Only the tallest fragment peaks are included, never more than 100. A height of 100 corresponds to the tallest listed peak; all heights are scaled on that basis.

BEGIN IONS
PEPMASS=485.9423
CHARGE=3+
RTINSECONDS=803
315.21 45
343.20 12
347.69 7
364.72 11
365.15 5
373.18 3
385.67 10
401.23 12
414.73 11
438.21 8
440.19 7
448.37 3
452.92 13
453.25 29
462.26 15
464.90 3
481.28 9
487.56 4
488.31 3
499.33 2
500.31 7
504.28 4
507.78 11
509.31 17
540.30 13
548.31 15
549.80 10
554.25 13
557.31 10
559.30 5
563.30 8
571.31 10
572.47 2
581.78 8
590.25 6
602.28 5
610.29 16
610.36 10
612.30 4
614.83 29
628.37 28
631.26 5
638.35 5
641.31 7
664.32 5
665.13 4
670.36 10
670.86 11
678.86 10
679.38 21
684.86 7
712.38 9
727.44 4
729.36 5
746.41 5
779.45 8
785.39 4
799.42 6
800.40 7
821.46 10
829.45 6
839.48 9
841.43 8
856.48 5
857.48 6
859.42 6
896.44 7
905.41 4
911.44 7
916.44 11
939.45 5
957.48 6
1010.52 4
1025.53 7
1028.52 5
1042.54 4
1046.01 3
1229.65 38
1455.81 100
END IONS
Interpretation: VKDEKEVEAIPAK (0.99)
PTMs: none; Mass error: +4.8 ppm; Intensity explained: 40%; Bond coverage: 9 of 12; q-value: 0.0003
Interpreted peaks:
- y_3, 315.21
- b_7²⁺, 414.73
- y_12³⁺, 452.92
- y_5, 499.33
- y_10-H2O²⁺, 548.31
- y_10²⁺, 557.31
- b_10²⁺, 571.31
- y_6-H2O, 610.36
- y_11²⁺, 614.83
- y_6, 628.37
- y_12-NH3²⁺, 670.36
- y_12-NH3²⁺ 13C, 670.86
- y_12²⁺, 678.86
- y_7, 727.44
- b_6, 729.36
- y_8, 856.48
- b_8, 957.48
- b_9-H2O, 1010.52
- b_9, 1028.52
- precursor, 1455.81

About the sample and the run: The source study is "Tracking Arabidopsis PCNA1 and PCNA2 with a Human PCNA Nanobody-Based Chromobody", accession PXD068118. Species: Arabidopsis thaliana. Sample details: material: flower buds; genotype: pPCNA1-PCNA1-TagRFP expressing; treatment: pull-down with RFP-Trap; extract: formaldehyde cross-linked RFP-Trap immunoprecipitate. The proteins underwent trypsin digestion. Recorded on timsTOF Pro 2.